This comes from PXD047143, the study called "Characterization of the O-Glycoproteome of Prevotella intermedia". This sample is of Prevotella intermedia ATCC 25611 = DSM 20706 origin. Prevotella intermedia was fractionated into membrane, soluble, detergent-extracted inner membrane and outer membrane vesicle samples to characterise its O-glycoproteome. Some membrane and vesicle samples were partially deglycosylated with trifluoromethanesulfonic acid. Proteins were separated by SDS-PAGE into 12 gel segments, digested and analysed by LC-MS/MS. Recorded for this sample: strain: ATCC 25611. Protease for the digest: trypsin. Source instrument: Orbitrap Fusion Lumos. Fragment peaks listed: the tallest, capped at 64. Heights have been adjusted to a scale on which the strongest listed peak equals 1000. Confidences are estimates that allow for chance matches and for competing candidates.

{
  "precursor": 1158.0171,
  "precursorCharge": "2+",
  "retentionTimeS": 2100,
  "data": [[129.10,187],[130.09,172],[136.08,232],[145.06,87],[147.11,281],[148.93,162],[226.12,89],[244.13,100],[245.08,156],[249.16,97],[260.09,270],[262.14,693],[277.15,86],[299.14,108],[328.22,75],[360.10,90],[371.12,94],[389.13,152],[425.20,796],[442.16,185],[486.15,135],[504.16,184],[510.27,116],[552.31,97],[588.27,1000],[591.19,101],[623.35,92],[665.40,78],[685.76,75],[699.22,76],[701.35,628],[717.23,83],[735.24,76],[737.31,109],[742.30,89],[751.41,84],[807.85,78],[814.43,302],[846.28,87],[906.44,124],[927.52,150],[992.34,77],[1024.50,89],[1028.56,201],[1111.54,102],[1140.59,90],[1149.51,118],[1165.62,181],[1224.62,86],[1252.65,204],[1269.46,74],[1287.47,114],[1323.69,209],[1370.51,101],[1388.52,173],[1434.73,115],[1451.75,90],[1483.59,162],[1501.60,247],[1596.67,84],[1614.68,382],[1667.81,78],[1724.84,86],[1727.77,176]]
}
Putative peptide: SGDEDSGSEQASHTLIIYYDK
Confidence: 99%
Elemental formula: C98H147N25O40
Calculated monoisotopic mass: 2314.0237 Da
Share of listed intensity explained: 88%
Cleavages seen: 19 of 20
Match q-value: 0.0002
Neutral mass: 2314.020 Da
Peptide ends: one end was not made by the enzyme
Residues the ladder does not order: S1-G2
Annotated peaks:
147.11  y1
262.14  y2
425.20  y3
588.27  y4
701.35  y5
814.43  y6
927.52  y7
1028.56  y8
1165.62  y9
1252.65  y10
1323.69  y11
1451.75  y12
1667.81  y14
1724.84  y15
906.44  y16++
145.06  b2
260.09  b3
389.13  b4
504.16  b5
591.19  b6
735.24  b8
992.34  b10
1287.47  b13
1388.52  b14
1501.60  b15
1614.68  b16
807.85  b16++
1727.77  b17
129.10  y1-H2O
130.09  y1-NH3
244.13  y2-H2O
1434.73  y12-NH3
371.12  b4-H2O
486.15  b5-H2O
717.23  b8-H2O
846.28  b9-H2O
1269.46  b13-H2O
1370.51  b14-H2O
685.76  b14-H2O++
1483.59  b15-H2O
742.30  b15-H2O++
1596.67  b16-H2O
1149.51  precursor-NH3++
245.08  DE internal
249.16  IY-CO internal
277.15  IY internal
328.22  TLI internal
360.10  DED internal
442.16  YYD internal
136.08  imm(Y)